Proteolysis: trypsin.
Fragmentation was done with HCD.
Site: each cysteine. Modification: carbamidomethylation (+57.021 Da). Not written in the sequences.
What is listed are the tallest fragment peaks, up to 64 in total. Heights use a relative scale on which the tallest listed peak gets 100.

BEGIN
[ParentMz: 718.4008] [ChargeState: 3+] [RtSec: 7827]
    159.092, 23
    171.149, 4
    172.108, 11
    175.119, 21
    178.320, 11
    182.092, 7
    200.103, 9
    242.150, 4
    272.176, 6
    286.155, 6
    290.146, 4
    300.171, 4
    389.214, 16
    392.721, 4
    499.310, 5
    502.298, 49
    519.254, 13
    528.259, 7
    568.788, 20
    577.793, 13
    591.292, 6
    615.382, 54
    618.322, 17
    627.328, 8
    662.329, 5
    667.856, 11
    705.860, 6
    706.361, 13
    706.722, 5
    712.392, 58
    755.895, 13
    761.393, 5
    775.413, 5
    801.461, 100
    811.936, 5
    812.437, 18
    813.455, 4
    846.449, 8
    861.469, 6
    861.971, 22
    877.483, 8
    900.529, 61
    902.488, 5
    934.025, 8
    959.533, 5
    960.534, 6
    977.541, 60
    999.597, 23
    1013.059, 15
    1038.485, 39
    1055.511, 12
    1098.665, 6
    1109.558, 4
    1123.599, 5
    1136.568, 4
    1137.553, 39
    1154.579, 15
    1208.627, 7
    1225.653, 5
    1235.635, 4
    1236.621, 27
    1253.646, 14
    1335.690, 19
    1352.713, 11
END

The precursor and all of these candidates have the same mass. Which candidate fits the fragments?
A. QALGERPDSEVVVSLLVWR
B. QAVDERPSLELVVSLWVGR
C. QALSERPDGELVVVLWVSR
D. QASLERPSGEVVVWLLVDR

D - QASLERPSGEVVVWLLVDR. b and y ion matches: 4 for A, 4 for B, 5 for C and 21 for D.

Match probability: 90%
Matched peaks: y1 +R 175.119, y2 +D 290.146, y3 +V 389.214, y4 +L 502.298, y5 +L 615.382, y6 +W 801.461, y7 +V 900.529, y8 +V 999.597, y9 +V 1098.665, y15(2+) 877.483, y16(2+) +L 934.025, y17(2+) +S 977.541, y18(2+) +A 1013.059, b2 +QA 200.103, b10 1055.511, b10(2+) 528.259, b11 +V 1154.579, b11(2+) 577.793, b12 +V 1253.646, b12(2+) 627.328, b13 +V 1352.713, y6-17(2+) 392.721, b2-18 182.092, b10-17 1038.485, b10-18(2+) 519.254, b11-18 1136.568, b11-17 1137.553, b11-18(2+) 568.788, b12-18 1235.635, b12-17 1236.621, b12-18(2+) 618.322, b13-17 1335.690, b13-18(2+) 667.856, b14-17(2+) 761.393, a2 172.108, a12 1225.653, parent-18(3+) 712.392, internal-WL-28 272.176, internal-VW 286.155, internal-WL 300.171, Imm-W 159.092